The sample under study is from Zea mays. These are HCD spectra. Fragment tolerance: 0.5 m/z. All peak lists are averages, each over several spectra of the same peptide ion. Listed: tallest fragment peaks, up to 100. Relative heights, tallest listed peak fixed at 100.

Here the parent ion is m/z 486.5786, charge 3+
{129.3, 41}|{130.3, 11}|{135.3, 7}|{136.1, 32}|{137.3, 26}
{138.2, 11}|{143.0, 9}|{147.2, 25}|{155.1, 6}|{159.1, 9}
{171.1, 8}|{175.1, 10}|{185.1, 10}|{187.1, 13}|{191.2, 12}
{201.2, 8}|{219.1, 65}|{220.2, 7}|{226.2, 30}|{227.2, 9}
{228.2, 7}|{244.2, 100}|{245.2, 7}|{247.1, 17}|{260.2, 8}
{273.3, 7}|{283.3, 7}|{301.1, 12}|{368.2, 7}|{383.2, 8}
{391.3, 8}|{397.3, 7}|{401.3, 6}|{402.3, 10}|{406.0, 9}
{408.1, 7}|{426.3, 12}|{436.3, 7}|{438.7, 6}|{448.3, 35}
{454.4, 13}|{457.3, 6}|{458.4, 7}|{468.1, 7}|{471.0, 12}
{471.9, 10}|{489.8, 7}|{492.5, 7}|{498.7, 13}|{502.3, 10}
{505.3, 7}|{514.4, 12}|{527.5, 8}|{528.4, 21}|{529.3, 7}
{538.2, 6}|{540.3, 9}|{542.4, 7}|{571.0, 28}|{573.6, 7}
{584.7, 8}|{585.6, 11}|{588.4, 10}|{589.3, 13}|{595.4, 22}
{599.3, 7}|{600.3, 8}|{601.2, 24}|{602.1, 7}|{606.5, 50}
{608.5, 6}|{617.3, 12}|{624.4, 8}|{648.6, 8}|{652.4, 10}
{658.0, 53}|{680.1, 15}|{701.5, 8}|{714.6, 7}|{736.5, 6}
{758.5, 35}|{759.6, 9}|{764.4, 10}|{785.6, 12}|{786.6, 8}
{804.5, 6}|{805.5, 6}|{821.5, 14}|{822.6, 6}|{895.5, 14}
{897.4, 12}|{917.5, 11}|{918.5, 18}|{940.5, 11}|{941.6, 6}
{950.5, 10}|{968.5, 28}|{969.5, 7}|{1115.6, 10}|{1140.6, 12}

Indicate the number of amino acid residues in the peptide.
13 residues.

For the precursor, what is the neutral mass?
1456.714 Da. Working: subtract the proton mass 1.00728 from the m/z, then multiply by 3.

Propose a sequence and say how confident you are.
VFAGSTHYFGFPK 99%

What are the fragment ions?
- 136.1: imm(Y)
- 147.2: y1
- 219.1: a2
- 226.2: y2-H2O
- 244.2: y2
- 247.1: b2
- 273.3: b6-H2O(2+)
- 391.3: y3
- 448.3: y4
- 489.8: y8-H2O(2+)
- 542.4: y9(2+)
- 571.0: y10(2+)
- 595.4: y5
- 606.5: y11(2+)
- 680.1: y12(2+)
- 758.5: y6
- 759.6: y6 M+1
- 895.5: y7
- 1140.6: y10

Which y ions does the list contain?
y1, y2, y3, y4, y5, y6, y7, y9, y10, y11 and y12.

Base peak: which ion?
The peak at m/z 244.2 is the ion y2, which here means the last 2 residues (PK), charge 1+.

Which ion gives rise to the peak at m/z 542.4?
m/z 542.4: y9(2+), the last 9 residues (STHYFGFPK), charge 2+.